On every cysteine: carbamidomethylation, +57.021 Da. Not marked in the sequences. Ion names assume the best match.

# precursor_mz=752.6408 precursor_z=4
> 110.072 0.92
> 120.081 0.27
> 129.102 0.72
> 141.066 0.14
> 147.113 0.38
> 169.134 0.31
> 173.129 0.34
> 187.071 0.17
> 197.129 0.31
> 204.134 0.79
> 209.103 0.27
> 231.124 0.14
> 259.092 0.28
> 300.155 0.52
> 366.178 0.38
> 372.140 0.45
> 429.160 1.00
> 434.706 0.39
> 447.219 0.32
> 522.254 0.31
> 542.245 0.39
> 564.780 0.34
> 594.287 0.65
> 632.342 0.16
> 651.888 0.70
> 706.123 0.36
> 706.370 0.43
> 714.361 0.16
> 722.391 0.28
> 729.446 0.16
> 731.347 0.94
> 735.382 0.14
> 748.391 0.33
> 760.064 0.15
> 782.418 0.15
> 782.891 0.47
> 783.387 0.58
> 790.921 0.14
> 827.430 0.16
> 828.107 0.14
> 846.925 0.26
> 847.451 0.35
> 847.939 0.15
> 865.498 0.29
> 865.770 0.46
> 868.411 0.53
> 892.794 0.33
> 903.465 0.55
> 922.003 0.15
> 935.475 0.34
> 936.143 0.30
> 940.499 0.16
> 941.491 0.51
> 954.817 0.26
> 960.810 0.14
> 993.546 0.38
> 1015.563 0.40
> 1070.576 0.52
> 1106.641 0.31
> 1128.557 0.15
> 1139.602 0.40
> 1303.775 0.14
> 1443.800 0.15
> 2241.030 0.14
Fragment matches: {"y1+": 147.113, "y2+": 204.134, "y4+": 447.219, "y5+": 594.287, "y6+": 731.347, "y6++": 366.178, "y7+": 868.411, "y7++": 434.706, "y9+": 1128.557, "y9++": 564.780, "y12++": 714.361, "y13++": 782.891, "y13+++": 522.254, "y14++": 846.925, "y15++": 903.465, "y20+++": 827.430, "y21+++": 865.770, "y23++++": 706.123, "b2+": 187.071, "b3+": 300.155, "b12+": 1443.800, "b12++": 722.391, "b13++": 790.921, "b16++": 940.499, "b18++": 1070.576, "b23+++": 935.475, "y1-H2O+": 129.102, "b13-NH3++": 782.418, "parent-NH3++++": 748.391, "int(HA)": 209.103, "imm(H)": 110.072, "imm(F)": 120.081, "y23++++ iso1": 706.370, "y13++ iso1": 783.387}
Best candidate: ADILDQMRKMIKHALDFIHHFNEGK, probability 99%
Mods: none
Elemental formula: C134H211N39O36S2
Calculated monoisotopic mass: 3006.5320 Da
Share of listed intensity explained: 60%
From protein: Aspartoacylase (ASPA, P45381)
Residues: 189-213
Measured neutral mass: 3006.534 Da
Stretches of unproven order: A1-D2, Q6-M10, A14-D16, F17-I18, N22-E23

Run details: Sample species: Homo sapiens. Cleaved with trypsin. Fragmentation was done with HCD.